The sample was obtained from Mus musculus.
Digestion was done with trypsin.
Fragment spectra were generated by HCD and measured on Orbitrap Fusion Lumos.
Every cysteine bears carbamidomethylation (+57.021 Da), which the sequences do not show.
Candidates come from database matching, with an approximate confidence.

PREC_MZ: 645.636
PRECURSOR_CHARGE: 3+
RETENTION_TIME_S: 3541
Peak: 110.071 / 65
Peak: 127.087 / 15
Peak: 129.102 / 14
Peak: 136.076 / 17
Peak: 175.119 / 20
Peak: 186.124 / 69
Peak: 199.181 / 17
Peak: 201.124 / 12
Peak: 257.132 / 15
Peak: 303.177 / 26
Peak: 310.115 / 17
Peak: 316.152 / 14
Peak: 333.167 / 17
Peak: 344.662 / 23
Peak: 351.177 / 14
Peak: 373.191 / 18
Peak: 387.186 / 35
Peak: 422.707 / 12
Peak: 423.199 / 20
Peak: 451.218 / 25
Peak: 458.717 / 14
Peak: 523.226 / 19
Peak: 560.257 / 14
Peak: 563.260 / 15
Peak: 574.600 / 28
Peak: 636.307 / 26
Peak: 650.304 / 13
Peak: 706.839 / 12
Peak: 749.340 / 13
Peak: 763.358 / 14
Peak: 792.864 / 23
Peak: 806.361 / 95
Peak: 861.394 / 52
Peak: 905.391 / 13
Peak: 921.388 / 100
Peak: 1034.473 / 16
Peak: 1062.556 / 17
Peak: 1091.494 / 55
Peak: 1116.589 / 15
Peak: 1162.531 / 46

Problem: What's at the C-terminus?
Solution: Arginine, written R.

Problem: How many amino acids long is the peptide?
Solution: It has 17 residues.

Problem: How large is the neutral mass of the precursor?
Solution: It comes to 1933.886 Da, via (m/z − 1.00728) × 3.

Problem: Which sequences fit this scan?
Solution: {"NVHGDIHAGLN[Deamidated]GWMEQR": "firm, 99%"}

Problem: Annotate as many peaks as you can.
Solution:
* 110.071 = immonium H
* 175.119 = y1
* 186.124 = a2
* 303.177 = y2
* 310.115 = int HGD
* 333.167 = b3-H2O
* 351.177 = b3
* 387.186 = b7++
* 422.707 = b8++
* 423.199 = int HGDI
* 451.218 = b9++
* 523.226 = b5
* 563.260 = y4
* 574.600 = y15+++
* 636.307 = b6
* 650.304 = y11++
* 706.839 = y12++
* 749.340 = y5
* 792.864 = y14++
* 806.361 = y6
* 861.394 = y15++
* 921.388 = y7
* 1034.473 = y8
* 1091.494 = y9
* 1162.531 = y10